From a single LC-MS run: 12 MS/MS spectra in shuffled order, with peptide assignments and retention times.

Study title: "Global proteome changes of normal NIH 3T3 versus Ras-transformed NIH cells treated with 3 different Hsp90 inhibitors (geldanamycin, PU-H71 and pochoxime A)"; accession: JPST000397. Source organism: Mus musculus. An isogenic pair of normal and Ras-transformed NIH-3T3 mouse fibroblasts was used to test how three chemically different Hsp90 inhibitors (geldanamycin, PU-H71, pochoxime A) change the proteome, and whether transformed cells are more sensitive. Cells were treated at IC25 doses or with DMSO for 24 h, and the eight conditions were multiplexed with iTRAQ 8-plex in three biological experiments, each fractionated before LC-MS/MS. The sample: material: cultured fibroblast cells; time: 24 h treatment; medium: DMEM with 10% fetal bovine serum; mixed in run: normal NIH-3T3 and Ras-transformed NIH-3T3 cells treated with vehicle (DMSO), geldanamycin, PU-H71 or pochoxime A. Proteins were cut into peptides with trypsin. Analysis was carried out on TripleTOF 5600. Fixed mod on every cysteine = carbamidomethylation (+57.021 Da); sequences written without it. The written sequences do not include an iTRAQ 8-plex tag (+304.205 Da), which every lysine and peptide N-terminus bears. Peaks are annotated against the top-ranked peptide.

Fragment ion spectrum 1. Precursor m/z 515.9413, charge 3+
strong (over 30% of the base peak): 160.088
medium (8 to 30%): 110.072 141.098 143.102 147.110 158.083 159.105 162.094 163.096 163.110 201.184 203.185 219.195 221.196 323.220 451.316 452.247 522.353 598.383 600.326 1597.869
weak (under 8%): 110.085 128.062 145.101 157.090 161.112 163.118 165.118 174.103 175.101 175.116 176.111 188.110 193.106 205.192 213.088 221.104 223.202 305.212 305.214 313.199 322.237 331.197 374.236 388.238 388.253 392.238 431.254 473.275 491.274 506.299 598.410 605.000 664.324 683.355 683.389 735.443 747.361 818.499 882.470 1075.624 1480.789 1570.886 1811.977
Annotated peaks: y_1 = 451.316, imm. H = 110.072, y_2 = 598.383, b_1 = 452.247, b_3-CH4SO = 600.326, tag ion = 305.212, b_3 = 664.324, b_4-CH4SO = 747.361, y_3 = 735.443, y_4 = 882.470
Proposed peptides:
#1 M(ox)PDM(ox)HFK: fairly high, 90%
RT: 12.8 min

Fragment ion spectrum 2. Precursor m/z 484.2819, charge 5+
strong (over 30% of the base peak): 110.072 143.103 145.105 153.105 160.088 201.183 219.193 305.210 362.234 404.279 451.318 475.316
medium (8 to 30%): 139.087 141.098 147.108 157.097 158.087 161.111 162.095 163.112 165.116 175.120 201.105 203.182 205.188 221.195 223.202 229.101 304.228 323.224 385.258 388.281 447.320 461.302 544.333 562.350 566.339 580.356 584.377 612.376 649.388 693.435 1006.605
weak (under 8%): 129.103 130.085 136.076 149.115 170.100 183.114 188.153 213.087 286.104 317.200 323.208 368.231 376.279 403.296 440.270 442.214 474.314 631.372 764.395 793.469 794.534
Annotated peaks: b_1 = 362.234, b_2 = 475.316, y_1 = 451.318, tag ion = 305.210, y_2 = 566.339, a_2 = 447.320, b_3 = 562.350, b_3-H2O = 544.333, b_4 = 649.388, int. PMVN = 442.214, b_4-H2O = 631.372, y_4 = 793.469, b_5 = 764.395
Proposed peptides:
#1 GLSSDTKPMVNLDK: high, 99%
RT: 27.1 min

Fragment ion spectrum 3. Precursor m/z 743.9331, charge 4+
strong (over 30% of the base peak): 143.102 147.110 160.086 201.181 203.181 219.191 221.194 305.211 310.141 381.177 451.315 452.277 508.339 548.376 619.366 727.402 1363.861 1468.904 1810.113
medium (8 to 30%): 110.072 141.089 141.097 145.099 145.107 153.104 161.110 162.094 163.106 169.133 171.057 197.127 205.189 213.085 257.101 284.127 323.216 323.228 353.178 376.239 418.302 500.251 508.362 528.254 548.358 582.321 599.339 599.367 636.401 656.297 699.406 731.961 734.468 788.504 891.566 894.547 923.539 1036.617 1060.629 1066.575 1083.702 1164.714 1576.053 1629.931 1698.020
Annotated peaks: y_1 = 451.315, b_3 = 727.402, y_2 = 508.339, b_10 = 1810.113, int. PPD = 310.141, b_7 = 1468.904, b_1 = 452.277, int. PPDA = 381.177, tag ion = 305.211, y_3-NH3 = 619.366, b_2 = 599.339, b_5 = 923.539, y_3 = 636.401, y_8^2+ = 582.321, y_7 = 1066.575, b_6 = 1036.617, int. PPDAFQ = 656.297, a_3 = 699.406
Proposed peptides:
#1 FFQPVLKPMLPPDAFQGK: high, 99%
RT: 45.5 min

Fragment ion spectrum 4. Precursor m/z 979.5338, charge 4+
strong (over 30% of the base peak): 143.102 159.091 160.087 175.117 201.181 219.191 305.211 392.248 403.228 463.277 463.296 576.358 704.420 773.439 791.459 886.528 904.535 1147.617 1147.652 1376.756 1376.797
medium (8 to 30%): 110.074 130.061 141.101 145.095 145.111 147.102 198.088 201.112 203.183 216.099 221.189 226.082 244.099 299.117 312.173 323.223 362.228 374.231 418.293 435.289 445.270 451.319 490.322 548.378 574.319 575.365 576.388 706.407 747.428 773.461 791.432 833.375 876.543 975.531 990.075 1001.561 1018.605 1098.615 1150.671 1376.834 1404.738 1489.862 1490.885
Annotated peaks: y_9 = 1376.756, b_4 = 704.420, b_2 = 463.277, imm. W = 159.091, b_5 = 791.459, b_3 = 576.358, b_5-H2O = 773.439, y_3 = 403.228, b_8 = 1147.617, tag ion = 305.211, b_1 = 392.248, b_6 = 904.535, y_1 = 175.117, b_6-H2O = 886.528, y_7 = 1150.671, a_3 = 548.378, b_2-H2O = 445.270, y_12^2+ = 990.075, b_7-NH3 = 1001.561, b_10 = 1404.738, a_6 = 876.543, a_2 = 435.289, y_10 = 1489.862
Proposed peptides:
#1 SALQSINEWASQTTDGKLPEVTKDVER: high, 99%
RT: 43.5 min

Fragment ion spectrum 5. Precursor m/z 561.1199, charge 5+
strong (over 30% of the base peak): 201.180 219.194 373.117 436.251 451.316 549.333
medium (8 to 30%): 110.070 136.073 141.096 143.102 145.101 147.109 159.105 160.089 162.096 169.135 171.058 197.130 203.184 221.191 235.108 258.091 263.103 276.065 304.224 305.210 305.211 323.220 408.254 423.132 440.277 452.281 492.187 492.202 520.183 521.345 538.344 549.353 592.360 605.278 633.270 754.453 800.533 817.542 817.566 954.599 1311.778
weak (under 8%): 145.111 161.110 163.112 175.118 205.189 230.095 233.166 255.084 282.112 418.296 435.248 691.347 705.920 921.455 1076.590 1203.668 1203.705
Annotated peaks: b_1 = 436.251, int. PCD = 373.117, y_1 = 451.316, b_2 = 549.333, imm. H = 110.070, int. PCDF = 520.183, a_1 = 408.254, a_2 = 521.345, y_10^2+ = 754.453, y_8 = 1311.778, y_4 = 817.566, int. CDF = 423.132, y_7^2+ = 592.360, int. PCDFL = 633.270, y_4-NH3 = 800.533, tag ion = 305.211, y_5 = 954.599, b_5 = 921.455, int. PVQTQH = 691.347, y_9^2+ = 705.920
Proposed peptides:
#1 MIPCDFLIPVQTQHPIRK: high, 99%
RT: 38.1 min

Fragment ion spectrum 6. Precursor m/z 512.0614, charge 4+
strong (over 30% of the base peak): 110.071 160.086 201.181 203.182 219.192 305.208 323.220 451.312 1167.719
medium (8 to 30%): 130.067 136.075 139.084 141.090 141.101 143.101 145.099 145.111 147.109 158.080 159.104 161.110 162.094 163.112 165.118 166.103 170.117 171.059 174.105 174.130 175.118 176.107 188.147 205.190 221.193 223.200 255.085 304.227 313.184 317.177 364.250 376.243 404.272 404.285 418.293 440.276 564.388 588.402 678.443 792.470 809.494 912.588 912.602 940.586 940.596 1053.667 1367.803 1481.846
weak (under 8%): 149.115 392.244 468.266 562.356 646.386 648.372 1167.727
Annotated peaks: y_1 = 451.312, b_8 = 1167.719, b_1 = 376.243, b_7 = 1053.667, a_6 = 912.588, y_3 = 678.443, b_10 = 1367.803, b_6 = 940.586, b_5-H2O = 809.494, b_11 = 1481.846
Proposed peptides:
#1 APRPTIINAENLK: high, 99%
RT: 26.3 min

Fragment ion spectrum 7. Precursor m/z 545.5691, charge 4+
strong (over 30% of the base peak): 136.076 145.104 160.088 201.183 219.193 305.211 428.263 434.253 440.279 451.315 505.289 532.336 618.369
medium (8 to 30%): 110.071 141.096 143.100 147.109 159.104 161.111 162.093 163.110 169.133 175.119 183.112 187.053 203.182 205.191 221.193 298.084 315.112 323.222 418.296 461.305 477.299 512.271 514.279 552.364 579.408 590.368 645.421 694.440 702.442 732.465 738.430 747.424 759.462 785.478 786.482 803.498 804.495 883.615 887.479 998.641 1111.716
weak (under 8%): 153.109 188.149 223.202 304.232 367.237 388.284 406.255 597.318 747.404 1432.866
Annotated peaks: b_2 = 505.289, b_1 = 434.253, b_3 = 618.369, y_1 = 451.315, imm. Y = 136.076, tag ion = 305.211, y_3 = 998.641, a_2 = 477.299, b_6-H2O = 887.479, y_4 = 1111.716, b_4 = 747.424, y_2 = 883.615, a_1 = 406.255, y_7 = 1432.866
Proposed peptides:
#1 EAIEGTYIDKK: high, 99%
RT: 24.6 min

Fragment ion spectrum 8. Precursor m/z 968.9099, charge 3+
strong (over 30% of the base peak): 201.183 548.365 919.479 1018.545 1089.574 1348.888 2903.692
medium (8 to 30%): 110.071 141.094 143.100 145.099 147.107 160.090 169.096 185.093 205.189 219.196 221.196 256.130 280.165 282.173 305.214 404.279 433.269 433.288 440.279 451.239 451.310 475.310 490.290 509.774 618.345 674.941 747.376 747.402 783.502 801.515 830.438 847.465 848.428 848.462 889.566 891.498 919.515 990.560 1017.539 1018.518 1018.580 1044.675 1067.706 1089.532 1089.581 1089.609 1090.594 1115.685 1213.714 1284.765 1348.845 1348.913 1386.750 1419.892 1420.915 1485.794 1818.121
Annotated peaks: y_2 = 548.365, b_6 = 919.479, b_7 = 1018.545, y_7 = 1348.888, b_1 = 433.269, b_3 = 618.345, y_8 = 1419.892, b_5 = 848.428, b_4 = 747.402, y_4 = 1067.706, b_5-H2O = 830.438, int. PALSK = 801.515, b_8 = 1089.581, y_7^2+ = 674.941, b_2 = 490.290, int. APS = 256.130, y_1 = 451.310, int. PS = 185.093, b_12 = 1485.794, int. AP = 169.096, b_11 = 1386.750
Proposed peptides:
#1 QGQETAVAPSLVAPALSKPK: high, 99%
RT: 29.9 min

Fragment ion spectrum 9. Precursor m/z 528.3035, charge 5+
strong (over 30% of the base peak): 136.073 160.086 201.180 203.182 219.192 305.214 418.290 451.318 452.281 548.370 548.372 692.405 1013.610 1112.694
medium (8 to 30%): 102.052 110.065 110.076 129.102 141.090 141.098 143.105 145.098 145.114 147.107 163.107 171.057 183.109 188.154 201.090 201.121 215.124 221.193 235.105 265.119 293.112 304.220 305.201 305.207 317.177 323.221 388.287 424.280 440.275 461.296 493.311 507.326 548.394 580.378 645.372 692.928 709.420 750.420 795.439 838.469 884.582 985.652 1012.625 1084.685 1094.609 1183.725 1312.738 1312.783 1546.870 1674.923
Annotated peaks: y_1 = 451.318, imm. Y = 136.073, b_3 = 1013.610, b_4 = 1112.694, y_2 = 548.370, b_1 = 452.281, tag ion = 305.214, b_7^2+ = 692.405, b_6 = 1312.783, b_2 = 884.582, b_5 = 1183.725, b_8 = 1546.870, y_4 = 750.420, a_1 = 424.280, b_9^2+ = 838.469
Proposed peptides:
#1 FKEVAEAYEVLSDPK: high, 99%
RT: 45.5 min

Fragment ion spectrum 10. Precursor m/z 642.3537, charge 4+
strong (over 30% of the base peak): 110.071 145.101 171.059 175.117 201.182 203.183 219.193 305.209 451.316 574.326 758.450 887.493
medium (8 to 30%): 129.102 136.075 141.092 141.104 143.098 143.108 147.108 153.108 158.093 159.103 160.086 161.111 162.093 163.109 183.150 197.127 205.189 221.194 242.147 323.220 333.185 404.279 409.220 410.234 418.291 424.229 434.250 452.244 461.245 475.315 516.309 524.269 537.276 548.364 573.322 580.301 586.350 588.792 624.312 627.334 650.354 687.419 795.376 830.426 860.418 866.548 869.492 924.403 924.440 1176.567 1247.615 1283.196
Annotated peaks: y_7 = 758.450, y_8 = 887.493, y_1 = 175.117, y_5 = 574.326, tag ion = 305.209, b_1 = 434.250, y_6 = 687.419, b_7^2+ = 588.792, b_4-NH3 = 830.426, y_4 = 461.245, y_1-NH3 = 158.093, b_6^2+ = 524.269, b_7 = 1176.567, y_3 = 333.185, y_8-H2O = 869.492, b_8 = 1247.615, b_4^2+ = 424.229, b_8^2+ = 624.312, b_2-NH3 = 573.322, b_11^3+ = 627.334
Proposed peptides:
#1 ERQEAEEAKEALLQASR: high, 99%
RT: 32.0 min

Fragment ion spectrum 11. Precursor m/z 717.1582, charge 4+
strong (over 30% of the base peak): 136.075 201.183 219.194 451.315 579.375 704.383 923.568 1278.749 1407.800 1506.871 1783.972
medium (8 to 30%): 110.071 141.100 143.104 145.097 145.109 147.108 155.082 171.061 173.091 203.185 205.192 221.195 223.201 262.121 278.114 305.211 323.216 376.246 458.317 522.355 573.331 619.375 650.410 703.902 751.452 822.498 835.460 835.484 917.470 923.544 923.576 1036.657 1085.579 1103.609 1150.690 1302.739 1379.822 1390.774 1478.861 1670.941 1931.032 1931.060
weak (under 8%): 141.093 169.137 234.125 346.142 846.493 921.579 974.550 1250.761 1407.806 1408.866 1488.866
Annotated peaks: y_3 = 579.375, b_8 = 1506.871, b_10 = 1783.972, y_1 = 451.315, imm. Y = 136.075, b_6 = 1278.749, y_4 = 650.410, y_5 = 751.452, b_11 = 1931.060, int. AT-CO = 145.097, tag ion = 305.211, y_2 = 522.355, b_5 = 1150.690, int. YN = 278.114, y_6 = 822.498, b_1 = 376.246, b_9^2+ = 835.460, b_4 = 1036.657, b_3 = 923.576, b_7-NH3 = 1390.774, int. AT = 173.091, int. AT-H2O = 155.082, a_6 = 1250.761, b_8-H2O = 1488.866, b_7 = 1407.806
Proposed peptides:
#1 AKDINQEVYNFLATAGAK: high, 99%
RT: 47.2 min

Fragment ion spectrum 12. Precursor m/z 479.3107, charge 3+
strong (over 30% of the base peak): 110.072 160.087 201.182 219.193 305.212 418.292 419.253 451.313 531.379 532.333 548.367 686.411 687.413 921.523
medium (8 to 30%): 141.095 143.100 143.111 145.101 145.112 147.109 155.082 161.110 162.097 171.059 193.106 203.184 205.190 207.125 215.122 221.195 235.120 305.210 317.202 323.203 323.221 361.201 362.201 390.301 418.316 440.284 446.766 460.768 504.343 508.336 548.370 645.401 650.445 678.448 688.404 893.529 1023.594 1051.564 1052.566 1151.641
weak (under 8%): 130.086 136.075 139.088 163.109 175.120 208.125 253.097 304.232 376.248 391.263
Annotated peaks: imm. H = 110.072, y_1 = 451.313, b_1 = 418.292, b_2 = 531.379, tag ion = 305.212, y_2 = 508.336, b_3 = 678.448, a_1 = 390.301, y_3 = 645.401, y_3^2+ = 323.203, a_3 = 650.445
Proposed peptides:
#1 IIFLHGK: high, 98%
RT: 29.8 min